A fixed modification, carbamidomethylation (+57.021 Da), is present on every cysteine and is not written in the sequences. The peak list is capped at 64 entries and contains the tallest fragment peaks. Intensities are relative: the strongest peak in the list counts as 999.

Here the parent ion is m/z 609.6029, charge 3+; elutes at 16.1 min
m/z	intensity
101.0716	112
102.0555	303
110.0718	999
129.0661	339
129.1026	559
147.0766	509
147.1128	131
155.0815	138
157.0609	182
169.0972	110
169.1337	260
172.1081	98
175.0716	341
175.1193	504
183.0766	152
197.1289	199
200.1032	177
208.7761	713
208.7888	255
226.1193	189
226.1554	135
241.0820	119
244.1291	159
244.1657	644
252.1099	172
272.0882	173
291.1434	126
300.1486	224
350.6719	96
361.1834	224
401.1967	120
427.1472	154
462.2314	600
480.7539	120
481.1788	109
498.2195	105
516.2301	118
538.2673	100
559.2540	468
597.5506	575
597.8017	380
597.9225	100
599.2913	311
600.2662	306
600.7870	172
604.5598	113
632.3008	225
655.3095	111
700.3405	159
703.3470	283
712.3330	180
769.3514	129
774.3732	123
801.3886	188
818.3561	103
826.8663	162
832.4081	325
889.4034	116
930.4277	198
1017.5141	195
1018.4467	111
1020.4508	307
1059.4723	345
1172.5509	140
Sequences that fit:
1. SSDNGGHIEETTHTGER | 0.99
Modified residues: none
Formula: C71H111N25O32
Monoisotopic mass: 1825.7827 Da
Explained intensity: 42%
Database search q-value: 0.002
Termini: one end was not made by the enzyme
Matched peaks:
- 175.1193: y1
- 361.1834: y3
- 462.2314: y4
- 599.2913: y5
- 300.1486: y5^2
- 700.3405: y6
- 350.6719: y6^2
- 801.3886: y7
- 401.1967: y7^2
- 930.4277: y8
- 1059.4723: y9
- 1172.5509: y10
- 655.3095: y11^2
- 712.3330: y13^2
- 769.3514: y14^2
- 826.8663: y15^2
- 175.0716: b2
- 291.1434: y5-H2O^2
- 818.3561: y15-NH3^2
- 157.0609: b2-H2O
- 272.0882: b3-H2O
- 147.0766: a2
- 252.1099: int. GGH
- 102.0555: imm(E)
- 110.0718: imm(H)

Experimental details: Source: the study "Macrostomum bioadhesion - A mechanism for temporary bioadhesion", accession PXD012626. Derived from Macrostomum lignano. Proteins were subjected to digestion with trypsin. How were the spectra acquired? On Q Exactive, using HCD.